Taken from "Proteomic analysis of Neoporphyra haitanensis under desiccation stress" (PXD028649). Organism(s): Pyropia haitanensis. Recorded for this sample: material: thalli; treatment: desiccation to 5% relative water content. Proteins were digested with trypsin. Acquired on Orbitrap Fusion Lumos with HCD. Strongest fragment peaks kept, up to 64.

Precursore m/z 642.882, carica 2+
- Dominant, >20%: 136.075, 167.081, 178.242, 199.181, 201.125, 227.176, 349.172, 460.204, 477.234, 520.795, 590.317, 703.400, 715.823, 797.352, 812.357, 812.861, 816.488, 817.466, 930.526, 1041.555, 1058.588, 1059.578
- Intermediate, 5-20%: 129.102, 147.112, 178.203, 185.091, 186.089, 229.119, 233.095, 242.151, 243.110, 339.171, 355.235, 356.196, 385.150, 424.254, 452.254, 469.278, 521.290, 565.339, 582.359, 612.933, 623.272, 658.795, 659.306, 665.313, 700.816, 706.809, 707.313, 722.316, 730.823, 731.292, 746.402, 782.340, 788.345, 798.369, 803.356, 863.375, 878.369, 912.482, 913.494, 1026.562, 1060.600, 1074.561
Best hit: LIQNILLQSDK
Est. probability: 0.99
Lower-ranked matches: none in contention
Modifications: none; Molecular formula: C57H101N15O18; Calculated mass: 1283.7449 Da; Intensity explained: 51%; Backbone bonds with an ion: 8 of 10; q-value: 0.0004; From protein: ATP synthase subunit delta, chloroplastic (atpD, M9PRZ7); Measured neutral mass: 1283.749 Da; Order not shown by the fragments: S9-D10
Ion assignments:
* 129.102 = y1-H2O
* 147.112 = y1
* 199.181 = a2
* 227.176 = b2
* 242.151 = IQ internal
* 243.110 = QN internal
* 349.172 = y3
* 355.235 = b3
* 356.196 = IQN internal
* 452.254 = b4-NH3
* 460.204 = y4-NH3
* 469.278 = b4
* 477.234 = y4
* 520.795 = y9-H2O²⁺
* 521.290 = y9-NH3²⁺
* 565.339 = b5-NH3
* 582.359 = b5
* 590.317 = y5
* 703.400 = y6
* 816.488 = y7
* 913.494 = y8-NH3
* 930.526 = y8
* 1041.555 = y9-NH3
* 1058.588 = y9